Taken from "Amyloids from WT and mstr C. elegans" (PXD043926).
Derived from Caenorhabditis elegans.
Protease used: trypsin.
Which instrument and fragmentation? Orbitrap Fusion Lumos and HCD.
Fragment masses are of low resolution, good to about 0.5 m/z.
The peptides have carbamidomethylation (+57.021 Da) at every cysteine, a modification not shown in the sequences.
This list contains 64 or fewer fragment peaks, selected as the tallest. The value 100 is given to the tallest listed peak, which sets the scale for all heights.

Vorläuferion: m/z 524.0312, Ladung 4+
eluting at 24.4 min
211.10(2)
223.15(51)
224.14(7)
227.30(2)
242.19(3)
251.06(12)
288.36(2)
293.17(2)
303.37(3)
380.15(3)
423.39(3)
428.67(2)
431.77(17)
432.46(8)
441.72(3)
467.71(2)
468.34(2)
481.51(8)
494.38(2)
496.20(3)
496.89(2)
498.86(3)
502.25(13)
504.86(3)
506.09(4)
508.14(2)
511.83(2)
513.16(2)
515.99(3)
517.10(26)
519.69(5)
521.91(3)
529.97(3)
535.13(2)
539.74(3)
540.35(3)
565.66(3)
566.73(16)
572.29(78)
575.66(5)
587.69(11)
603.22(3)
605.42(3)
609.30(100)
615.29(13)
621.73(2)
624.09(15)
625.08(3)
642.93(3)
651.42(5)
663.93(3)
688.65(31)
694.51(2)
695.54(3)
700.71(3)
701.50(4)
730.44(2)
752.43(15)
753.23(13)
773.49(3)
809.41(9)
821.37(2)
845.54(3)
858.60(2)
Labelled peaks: a2 (223.15), b2 (251.06), b3 (380.15), y7^2 (431.77), y4 (496.20), y13^3 (502.25), y9^2 (517.10), b10^2 or y10^2 (566.73), y15^3 or b5-H2O (572.29), y11^2 (624.09), y12^2 (688.65), y13^2 (752.43), y14^2 (809.41)
Proposed peptides: {"SYEPLKEDVAVPIRGYTR": 0.99}
Modified residues: none
Error: +0.2 ppm
Explained intensity: 50%
Cleavages seen: 9 of 17
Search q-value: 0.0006
Source protein: Lipoamide acyltransferase component of branched-chain alpha-keto acid dehydrogenase complex, mitochondrial (dbt-1, Q23571)
Location: 210-227
Organism: Caenorhabditis elegans
Observed mass: 2092.096 Da